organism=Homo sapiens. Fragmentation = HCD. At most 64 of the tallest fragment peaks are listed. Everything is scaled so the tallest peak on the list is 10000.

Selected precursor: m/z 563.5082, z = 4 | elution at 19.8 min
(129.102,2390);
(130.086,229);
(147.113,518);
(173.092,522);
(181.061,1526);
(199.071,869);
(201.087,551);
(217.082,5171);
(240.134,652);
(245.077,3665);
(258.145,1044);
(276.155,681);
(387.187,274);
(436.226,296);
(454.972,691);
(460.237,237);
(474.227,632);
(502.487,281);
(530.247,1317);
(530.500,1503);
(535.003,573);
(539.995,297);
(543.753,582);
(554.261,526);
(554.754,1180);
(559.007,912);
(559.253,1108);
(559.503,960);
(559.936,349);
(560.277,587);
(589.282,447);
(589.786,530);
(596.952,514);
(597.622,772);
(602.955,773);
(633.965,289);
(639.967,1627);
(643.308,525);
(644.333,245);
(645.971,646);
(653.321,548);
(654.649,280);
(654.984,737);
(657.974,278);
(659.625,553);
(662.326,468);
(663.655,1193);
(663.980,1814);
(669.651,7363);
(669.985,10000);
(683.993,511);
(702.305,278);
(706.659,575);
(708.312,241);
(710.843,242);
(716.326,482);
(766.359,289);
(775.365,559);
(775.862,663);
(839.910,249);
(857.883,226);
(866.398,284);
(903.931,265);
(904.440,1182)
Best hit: DEAEEKEDKEEEKEKEEK 99%
Modified residues: none; Precursor error: +0.6 ppm; Intensity explained: 64%; Bonds covered: 12 of 17; From protein: Heat shock protein HSP 90-alpha (HSP90AA1, P07900); Residues: 233-250; Precursor neutral mass: 2250.004 Da
Fragment ions: y1 = 147.11, y2 = 276.16, y5 = 662.33, y7++ = 460.24, y9++ = 589.28, y10++ = 653.32, y11++ = 710.84, y11+++ = 474.23, y12++ = 775.37, y13+++ = 559.94, y14++ = 903.93, y14+++ = 602.96, y15+++ = 645.97, y16+++ = 669.65, y16++++ = 502.49, b2 = 245.08, y1-H2O = 129.10, y1-NH3 = 130.09, y2-H2O = 258.15, y3-H2O = 387.19, y12-H2O++ = 766.36, a2 = 217.08, prec-H2O++++ = 559.01, prec-NH3++++ = 559.25, int. EA-CO = 173.09, int. EA = 201.09, prec-NH3++++ isotope = 559.50, y9++ isotope = 589.79, y16+++ isotope = 669.99, y12++ isotope = 775.86